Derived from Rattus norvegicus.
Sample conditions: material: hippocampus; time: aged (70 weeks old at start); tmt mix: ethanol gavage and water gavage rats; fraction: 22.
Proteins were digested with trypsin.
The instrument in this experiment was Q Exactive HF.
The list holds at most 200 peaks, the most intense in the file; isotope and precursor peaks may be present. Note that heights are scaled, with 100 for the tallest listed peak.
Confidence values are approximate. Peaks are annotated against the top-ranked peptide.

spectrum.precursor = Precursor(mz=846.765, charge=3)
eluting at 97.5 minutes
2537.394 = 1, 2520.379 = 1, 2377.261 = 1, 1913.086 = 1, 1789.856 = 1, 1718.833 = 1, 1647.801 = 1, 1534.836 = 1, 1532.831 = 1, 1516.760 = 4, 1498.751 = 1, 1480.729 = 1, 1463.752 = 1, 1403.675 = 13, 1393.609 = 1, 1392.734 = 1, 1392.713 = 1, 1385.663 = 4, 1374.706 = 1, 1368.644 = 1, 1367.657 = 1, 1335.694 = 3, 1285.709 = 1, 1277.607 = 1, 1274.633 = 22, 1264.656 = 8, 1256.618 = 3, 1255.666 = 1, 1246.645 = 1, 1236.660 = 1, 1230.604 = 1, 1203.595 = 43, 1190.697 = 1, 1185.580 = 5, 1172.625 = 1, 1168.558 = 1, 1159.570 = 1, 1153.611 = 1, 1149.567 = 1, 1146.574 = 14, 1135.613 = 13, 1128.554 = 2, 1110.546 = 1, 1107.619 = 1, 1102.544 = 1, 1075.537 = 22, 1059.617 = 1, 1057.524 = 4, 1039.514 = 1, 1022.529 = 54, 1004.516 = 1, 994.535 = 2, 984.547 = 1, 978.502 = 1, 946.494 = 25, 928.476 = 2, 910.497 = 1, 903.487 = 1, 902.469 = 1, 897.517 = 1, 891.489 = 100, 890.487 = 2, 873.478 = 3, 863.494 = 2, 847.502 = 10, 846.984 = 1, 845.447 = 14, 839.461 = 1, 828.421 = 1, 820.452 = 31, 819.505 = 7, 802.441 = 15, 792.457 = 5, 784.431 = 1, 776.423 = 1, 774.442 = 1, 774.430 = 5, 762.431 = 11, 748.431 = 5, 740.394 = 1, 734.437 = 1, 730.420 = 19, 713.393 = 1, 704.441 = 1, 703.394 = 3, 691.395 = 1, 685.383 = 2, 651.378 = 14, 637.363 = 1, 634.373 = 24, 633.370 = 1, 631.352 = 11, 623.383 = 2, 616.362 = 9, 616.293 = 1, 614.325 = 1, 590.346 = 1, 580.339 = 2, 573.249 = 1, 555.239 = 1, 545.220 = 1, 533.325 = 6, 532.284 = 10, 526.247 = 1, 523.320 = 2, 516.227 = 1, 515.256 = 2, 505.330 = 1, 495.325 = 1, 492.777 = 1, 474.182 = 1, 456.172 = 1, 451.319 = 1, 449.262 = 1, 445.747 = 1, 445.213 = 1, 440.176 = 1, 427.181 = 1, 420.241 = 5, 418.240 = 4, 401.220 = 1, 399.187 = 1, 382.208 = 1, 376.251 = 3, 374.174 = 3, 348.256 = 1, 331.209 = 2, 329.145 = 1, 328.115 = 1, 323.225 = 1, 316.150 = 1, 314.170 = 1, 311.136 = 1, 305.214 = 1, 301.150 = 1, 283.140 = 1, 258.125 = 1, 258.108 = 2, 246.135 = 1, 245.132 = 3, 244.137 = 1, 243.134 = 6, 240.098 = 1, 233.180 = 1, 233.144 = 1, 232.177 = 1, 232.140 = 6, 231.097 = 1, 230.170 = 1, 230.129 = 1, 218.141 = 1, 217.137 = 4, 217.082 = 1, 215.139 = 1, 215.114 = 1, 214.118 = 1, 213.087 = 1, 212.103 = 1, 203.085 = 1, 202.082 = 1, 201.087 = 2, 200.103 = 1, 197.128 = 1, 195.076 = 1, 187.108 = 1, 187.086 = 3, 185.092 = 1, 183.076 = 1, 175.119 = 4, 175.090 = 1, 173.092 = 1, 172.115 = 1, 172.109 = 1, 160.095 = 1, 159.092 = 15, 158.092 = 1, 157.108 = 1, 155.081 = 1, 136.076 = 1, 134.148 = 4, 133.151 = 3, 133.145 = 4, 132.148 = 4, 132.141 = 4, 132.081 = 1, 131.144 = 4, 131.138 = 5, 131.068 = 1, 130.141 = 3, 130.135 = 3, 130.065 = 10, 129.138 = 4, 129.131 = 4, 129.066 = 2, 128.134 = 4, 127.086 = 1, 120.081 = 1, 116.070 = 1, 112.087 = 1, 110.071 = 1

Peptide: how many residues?
Peptide length = 21 residues.

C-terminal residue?
R = arginine.

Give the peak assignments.
891.49 -> b5 | 1022.53 -> b6 | 1203.60 -> y12 | 820.45 -> b4 | 946.49 -> y9 | 634.37 -> b3 | 1274.63 -> y13 | 1075.54 -> y10 | 730.42 -> y7 | 159.09 -> W immonium | 802.44 -> b4-H2O | 1146.57 -> y11 | 1135.61 -> b7 | 1403.68 -> y14 | 631.35 -> y6 | 532.28 -> y5 | 616.36 -> b3-H2O | 1264.66 -> b8 | 533.33 -> b2 | 243.13 -> int(LE) | 232.14 -> y2 | 1185.58 -> y12-H2O | 131.14 -> reporter ion | 420.24 -> b1 | 792.46 -> a4 | 132.14 -> reporter ion | 418.24 -> y4 | 1057.52 -> y10-H2O | 1385.66 -> y14-H2O | 1516.76 -> y15 | 133.15 -> reporter ion | 128.13 -> reporter ion | 217.14 -> int(ML-CO) | 132.15 -> reporter ion | 175.12 -> y1 | 129.13 -> reporter ion | 129.14 -> reporter ion | 134.15 -> reporter ion | 131.14 -> reporter ion | 130.14 -> reporter ion | 130.14 -> reporter ion | 133.15 -> reporter ion | 1335.69 -> b9 | 374.17 -> int(MLE) | 873.48 -> b5-H2O | 245.13 -> int(ML) | 1256.62 -> y13-H2O | 994.54 -> a6 | 863.49 -> a5 | 928.48 -> y9-H2O | 331.21 -> y3 | 515.26 -> y5-NH3 | 258.11 -> int(EAG) | 201.09 -> int(EA) | 129.07 -> int(AG) | 1128.55 -> y11-H2O | 215.14 -> int(IT) | 183.08 -> int(EA-H2O) | 283.14 -> int(VNS-H2O) | 314.17 -> int(LEA) | 301.15 -> int(VNS) | 203.09 -> int(AM) | 160.10 -> W immonium iso1 | 329.15 -> int(EAGA) | 1392.71 -> b10 | 1647.80 -> y16 | 215.11 -> y2-NH3 | 173.09 -> int(EA-CO) | 1107.62 -> a7 | 614.33 -> y6-NH3 | 258.13 -> int(WA) | 828.42 -> y8-NH3 | 200.10 -> int(AGA) | 316.15 -> int(TDV) | 305.21 -> whole tag | 175.09 -> int(AM-CO) | 158.09 -> y1-NH3 | 445.21 -> int(AMLE) | 213.09 -> int(ET-H2O) | 505.33 -> a2 | 1498.75 -> y15-H2O | 713.39 -> y7-NH3 | 1463.75 -> b11 | 1004.52 -> b6-H2O | 202.08 -> int(NS) | 112.09 -> R-NH3 immonium | 1236.66 -> a8 | 244.14 -> int(LE) iso1 | 217.08 -> int(TD) | 187.11 -> int(SV) | 231.10 -> int(ET) | 401.22 -> int(ITW) | 233.14 -> y2 iso1 | 240.10 -> int(EAG-H2O) | 1374.71 -> b10-H2O | 1246.65 -> b8-H2O | 214.12 -> int(VN) | 218.14 -> int(ML-CO) iso1 | 157.11 -> y1-H2O | 230.13 -> int(WA-CO) | 246.14 -> int(ML) iso1 | 197.13 -> int(IT-H2O) | 1718.83 -> y17

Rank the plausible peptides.
(tmtpro)-DITWAMLEAGAETDVVNSVGR (99%)

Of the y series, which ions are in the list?
y1, y2, y3, y4, y5, y6, y7, y9, y10, y11, y12, y13, y14, y15, y16 and y17.

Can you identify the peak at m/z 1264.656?
Ion: b8. m/z: 1264.656. Corresponds to the first 8 residues (DITWAMLE), charge 1+.

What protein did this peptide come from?
Ankyrin repeat and MYND domain containing 2 (Ankmy2, A0ABK0LW01), residues 158 to 178.